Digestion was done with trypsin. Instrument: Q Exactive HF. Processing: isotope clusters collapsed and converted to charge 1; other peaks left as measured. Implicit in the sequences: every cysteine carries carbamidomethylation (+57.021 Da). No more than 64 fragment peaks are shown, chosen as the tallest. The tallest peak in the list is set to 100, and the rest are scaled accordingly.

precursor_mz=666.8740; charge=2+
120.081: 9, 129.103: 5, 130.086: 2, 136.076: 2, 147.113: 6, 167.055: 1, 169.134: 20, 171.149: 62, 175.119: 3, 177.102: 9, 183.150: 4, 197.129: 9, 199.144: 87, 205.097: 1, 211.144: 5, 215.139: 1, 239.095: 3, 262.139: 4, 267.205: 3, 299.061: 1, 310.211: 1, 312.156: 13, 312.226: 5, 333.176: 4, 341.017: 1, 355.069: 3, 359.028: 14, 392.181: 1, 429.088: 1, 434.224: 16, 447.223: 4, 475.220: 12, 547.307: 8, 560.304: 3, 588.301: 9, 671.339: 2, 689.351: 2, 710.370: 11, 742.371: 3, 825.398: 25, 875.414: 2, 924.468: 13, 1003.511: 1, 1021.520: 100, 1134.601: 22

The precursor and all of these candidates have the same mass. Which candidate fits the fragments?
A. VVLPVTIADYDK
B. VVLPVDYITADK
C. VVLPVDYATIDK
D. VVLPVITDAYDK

The answer is B. Matched b and y ions per candidate: 8 for A, 12 for B, 10 for C and 8 for D.

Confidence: confident
Fragment matches:
y1-H2O: 129.103
y1-NH3: 130.086
immonium Y: 136.076
y1: 147.113
int PV-CO: 169.134
a2: 171.149
int LP-CO: 183.150
int PV: 197.129
b2: 199.144
int LP: 211.144
int IT: 215.139
y2: 262.139
int VLP: 310.211
int PVD: 312.156
b3: 312.226
y3: 333.176
int DYI: 392.181
y4: 434.224
int PVDY: 475.220
y5: 547.307
int PVDYI: 588.301
int PVDYIT: 689.351
y6: 710.370
y7: 825.398
y8: 924.468
y9-H2O: 1003.511
y9: 1021.520
y10: 1134.601